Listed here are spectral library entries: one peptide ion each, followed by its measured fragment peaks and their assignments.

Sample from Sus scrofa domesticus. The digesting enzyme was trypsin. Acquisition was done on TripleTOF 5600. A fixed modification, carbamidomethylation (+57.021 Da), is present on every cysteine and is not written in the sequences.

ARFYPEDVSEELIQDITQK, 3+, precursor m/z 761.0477
(879.400, 1000) = b7
(845.463, 976) = y7
(978.463, 691) = b8
(732.396, 525) = y6
(1323.605, 500) = b11
(538.272, 413) = b4
(376.220, 404) = y3
(604.333, 404) = y5
(958.568, 332) = y8
(1436.666, 309) = b12
(902.505, 306)
(959.559, 261)
(1152.581, 261)
(358.183, 261) = b3-NH3
(1194.533, 241) = b10
(357.180, 237)
(510.277, 217)
(275.171, 214) = y2
(1047.488, 190) = b9-H2O
(136.078, 190) = imm Y
(612.369, 190)
(998.559, 190)
(215.137, 169) = internal IT
(908.407, 166)
(627.268, 166)
(653.334, 166)
(736.368, 166)
(863.488, 166)
(1015.589, 166)
(1087.627, 166)
(1265.635, 144)
(297.180, 142)
(312.147, 142)
(342.132, 142) = internal PED
(431.089, 142)
(470.255, 142)
(489.749, 142)
(502.248, 142)
(733.390, 142)
(770.423, 142)
(828.436, 142) = y7-NH3
(979.453, 142)
(997.491, 142)
(1032.515, 142)
(1065.466, 142)
(1069.618, 142)
(246.122, 119)
(370.230, 119)
(427.187, 119)
(688.310, 119)
(1323.519, 98)
(141.117, 95)
(143.123, 95)
(147.064, 95)
(164.108, 95)
(186.170, 95)
(199.180, 95)
(216.118, 95)
(240.100, 95)
(1078.638, 95)
(1149.624, 95)
(1154.552, 95)
(1192.636, 95)
(1194.597, 95)
Assignment confidence: 0.99